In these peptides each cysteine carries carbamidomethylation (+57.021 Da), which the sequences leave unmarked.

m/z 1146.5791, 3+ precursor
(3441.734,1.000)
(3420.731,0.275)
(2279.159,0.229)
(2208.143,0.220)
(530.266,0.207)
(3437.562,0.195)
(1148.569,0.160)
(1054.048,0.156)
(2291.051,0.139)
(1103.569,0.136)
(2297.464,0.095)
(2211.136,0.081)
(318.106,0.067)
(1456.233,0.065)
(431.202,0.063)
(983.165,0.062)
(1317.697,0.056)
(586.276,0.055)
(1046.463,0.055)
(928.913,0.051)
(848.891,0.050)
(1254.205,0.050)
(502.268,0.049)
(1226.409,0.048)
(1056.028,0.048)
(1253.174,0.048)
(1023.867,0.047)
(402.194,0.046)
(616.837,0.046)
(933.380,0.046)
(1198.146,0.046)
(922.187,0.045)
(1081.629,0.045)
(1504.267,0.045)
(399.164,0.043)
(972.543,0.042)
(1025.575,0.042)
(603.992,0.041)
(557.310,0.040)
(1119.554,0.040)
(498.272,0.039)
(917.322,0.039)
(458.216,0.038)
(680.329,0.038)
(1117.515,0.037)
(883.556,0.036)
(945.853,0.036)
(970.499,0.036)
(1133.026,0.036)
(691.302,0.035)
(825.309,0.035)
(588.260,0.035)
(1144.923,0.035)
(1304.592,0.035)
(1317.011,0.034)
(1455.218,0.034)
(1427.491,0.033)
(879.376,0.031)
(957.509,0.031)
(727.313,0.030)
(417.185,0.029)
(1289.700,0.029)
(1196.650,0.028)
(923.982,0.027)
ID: MGELVCDGALLATPAGSTAYNLSAHGPIIPIDGR, high
Mods: only the fixed ones | Chemical formula: C149H241N41O48S2 | Backbone bonds with an ion: 10 of 33 | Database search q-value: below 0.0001 | Protein match: NAD kinase (nadK, P58056) | Protein positions: 143-176 | Organism: Caulobacter vibrioides | Measured neutral mass: 3436.715 Da
Annotated peaks: 2279.159 (y_23); 2208.143 (y_22); 530.266 (b_5); 1054.048 (y_21++); 318.106 (b_3); 431.202 (b_4); 1046.463 (b_10); 502.268 (a_5); 1253.174 (y_25++); 616.837 (y_12++); 933.380 (b_9); 1504.267 (y_30++); 557.310 (y_5); 1196.650 (y_24++)

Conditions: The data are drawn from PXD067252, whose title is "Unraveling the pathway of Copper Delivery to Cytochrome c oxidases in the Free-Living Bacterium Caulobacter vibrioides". Sampled organism(s): Caulobacter vibrioides NA1000. Sample conditions: strain: NA1000; material: whole cells. Protease for the digest: trypsin. Instrument | timsTOF Pro.